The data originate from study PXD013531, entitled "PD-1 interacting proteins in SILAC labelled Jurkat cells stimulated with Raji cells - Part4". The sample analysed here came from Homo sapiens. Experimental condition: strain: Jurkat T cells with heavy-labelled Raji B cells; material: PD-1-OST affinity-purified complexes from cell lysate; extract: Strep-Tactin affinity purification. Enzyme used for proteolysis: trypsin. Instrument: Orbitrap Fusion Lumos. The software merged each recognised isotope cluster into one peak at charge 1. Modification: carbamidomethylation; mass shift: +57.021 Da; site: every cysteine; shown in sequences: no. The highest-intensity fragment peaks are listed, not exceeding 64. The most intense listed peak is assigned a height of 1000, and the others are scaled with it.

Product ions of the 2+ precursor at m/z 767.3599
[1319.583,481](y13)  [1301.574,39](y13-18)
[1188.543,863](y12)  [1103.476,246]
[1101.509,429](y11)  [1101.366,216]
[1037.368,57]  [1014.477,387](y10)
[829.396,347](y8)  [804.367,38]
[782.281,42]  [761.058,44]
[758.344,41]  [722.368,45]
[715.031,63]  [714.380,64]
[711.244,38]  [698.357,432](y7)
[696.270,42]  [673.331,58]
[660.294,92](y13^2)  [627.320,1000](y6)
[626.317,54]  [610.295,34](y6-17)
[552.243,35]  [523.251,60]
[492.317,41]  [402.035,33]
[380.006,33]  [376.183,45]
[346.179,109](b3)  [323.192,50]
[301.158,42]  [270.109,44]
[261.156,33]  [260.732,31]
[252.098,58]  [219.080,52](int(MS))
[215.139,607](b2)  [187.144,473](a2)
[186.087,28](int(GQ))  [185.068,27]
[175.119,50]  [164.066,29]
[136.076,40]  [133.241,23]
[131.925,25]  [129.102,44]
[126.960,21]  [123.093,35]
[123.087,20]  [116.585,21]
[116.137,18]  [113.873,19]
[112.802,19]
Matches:
1) TLMSSGQMAPSSSNK[Label:13C(6)15N(2)] (near certain, 99%)
Modified residues: a heavy SILAC label on K15
Monoisotopic mass: 1532.7054 Da
Precursor mass error: -0.1 ppm
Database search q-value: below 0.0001
From protein: Proteasome adapter and scaffold protein ECM29 (ECPAS, Q5VYK3)
Organism: Homo sapiens
Precursor neutral mass: 1532.705 Da
Order not fixed by the main ion series: T1-L2, G6-Q7, P10-K15